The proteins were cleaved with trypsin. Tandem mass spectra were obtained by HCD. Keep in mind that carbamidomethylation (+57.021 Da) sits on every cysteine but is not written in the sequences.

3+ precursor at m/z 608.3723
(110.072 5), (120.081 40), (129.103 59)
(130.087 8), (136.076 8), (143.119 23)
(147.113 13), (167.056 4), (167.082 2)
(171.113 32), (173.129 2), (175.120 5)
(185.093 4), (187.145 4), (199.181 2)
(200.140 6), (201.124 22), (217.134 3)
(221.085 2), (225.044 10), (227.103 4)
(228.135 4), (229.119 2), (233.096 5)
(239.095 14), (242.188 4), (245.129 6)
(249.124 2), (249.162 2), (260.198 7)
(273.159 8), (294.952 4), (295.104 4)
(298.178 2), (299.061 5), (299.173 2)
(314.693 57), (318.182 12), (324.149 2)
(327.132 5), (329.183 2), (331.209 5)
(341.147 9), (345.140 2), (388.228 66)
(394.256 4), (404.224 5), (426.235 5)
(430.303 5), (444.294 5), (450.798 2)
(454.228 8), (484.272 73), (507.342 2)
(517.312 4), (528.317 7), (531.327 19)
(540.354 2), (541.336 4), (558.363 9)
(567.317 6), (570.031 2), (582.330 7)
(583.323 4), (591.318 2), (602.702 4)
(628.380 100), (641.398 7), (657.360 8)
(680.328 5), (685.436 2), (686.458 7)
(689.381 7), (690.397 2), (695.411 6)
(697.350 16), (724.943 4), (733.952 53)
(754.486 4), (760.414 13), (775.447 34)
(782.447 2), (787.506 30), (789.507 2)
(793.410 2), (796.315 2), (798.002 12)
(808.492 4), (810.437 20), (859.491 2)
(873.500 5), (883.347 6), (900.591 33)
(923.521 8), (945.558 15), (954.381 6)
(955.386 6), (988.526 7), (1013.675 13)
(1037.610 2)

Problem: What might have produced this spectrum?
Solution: DIKPENILITKQGIIK, probability 99%

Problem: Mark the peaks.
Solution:
| m/z | ion |
|---|---|
| 129.103 | y1-H2O |
| 130.087 | y1-NH3 |
| 147.113 | y1 |
| 187.145 | y3++ |
| 201.124 | a2 |
| 229.119 | b2 |
| 242.188 | y2-H2O |
| 260.198 | y2 |
| 299.173 | QGI internal |
| 341.147 | PEN internal |
| 394.256 | y7++ |
| 430.303 | y4 |
| 450.798 | y8++ |
| 454.228 | PENI internal |
| 507.342 | y9++ |
| 541.336 | y5-NH3 |
| 558.363 | y5 |
| 567.317 | PENIL internal |
| 570.031 | y15+++ |
| 602.702 | precursor-NH3+++ |
| 680.328 | b6-NH3 |
| 686.458 | y6 |
| 697.350 | b6 |
| 724.943 | y13-H2O++ |
| 733.952 | y13++ |
| 782.447 | a7 |
| 787.506 | y7 |
| 793.410 | b7-NH3 |
| 798.002 | y14++ |
| 810.437 | b7 |
| 900.591 | y8 |
| 923.521 | b8 |
| 1013.675 | y9 |